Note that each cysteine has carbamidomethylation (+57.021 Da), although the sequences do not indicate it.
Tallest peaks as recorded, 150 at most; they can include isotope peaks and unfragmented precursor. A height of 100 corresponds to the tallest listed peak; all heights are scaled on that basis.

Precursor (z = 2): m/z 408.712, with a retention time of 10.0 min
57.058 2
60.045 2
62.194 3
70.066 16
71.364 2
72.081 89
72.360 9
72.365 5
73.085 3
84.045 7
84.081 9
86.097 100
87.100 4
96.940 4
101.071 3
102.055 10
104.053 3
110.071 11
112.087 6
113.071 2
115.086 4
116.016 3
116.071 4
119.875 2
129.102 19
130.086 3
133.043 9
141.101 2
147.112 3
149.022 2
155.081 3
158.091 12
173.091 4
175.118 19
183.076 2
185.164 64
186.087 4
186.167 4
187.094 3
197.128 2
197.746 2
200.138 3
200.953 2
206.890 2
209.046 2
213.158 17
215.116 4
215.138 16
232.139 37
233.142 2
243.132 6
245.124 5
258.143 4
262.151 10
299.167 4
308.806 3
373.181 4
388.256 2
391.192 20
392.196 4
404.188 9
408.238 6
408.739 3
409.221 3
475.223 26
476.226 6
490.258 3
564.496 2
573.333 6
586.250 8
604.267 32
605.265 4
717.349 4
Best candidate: VLEAGDGR
Probability: 0.99
Modified residues: none
Monoisotopic mass: 815.4137 Da
Share of listed intensity explained: 67%
Bond coverage: 6 of 7
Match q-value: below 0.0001
Organism: Nitrospira moscoviensis
Precursor neutral mass: 815.409 Da
Order taken from the database: G5-D6
Ions assigned: 72.081 [V immonium], 73.085 [V immonium M+1], 84.045 [E-H2O immonium], 86.097 [L/I immonium], 87.100 [L/I immonium M+1], 102.055 [E immonium], 112.087 [R-NH3 immonium], 158.091 [y1-NH3], 175.118 [y1], 185.164 [a2], 186.167 [a2 M+1], 213.158 [b2], 215.138 [internal LE-CO], 232.139 [y2], 233.142 [y2 M+1], 243.132 [internal LE], 404.188 [y4], 475.223 [y5], 476.226 [y5 M+1], 586.250 [y6-H2O], 604.267 [y6], 605.265 [y6 M+1], 717.349 [y7]

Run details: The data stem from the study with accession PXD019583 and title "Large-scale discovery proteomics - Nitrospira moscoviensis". Species sampled: Nitrospira moscoviensis. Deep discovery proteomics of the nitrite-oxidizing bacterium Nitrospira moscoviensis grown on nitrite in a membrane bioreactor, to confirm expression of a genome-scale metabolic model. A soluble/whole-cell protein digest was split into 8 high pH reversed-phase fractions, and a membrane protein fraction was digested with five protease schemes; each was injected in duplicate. Sample conditions: run type: fraction series; strain: M-1; genome: NZ_CP011801.1; material: cells; medium: NOB mineral salts medium with nitrite; setting: membrane bioreactor, steady state; extract: soluble protein fraction, high pH reversed-phase fractionated; fraction: high pH fraction 8. Protease used: trypsin. Instrument of acquisition: Q Exactive.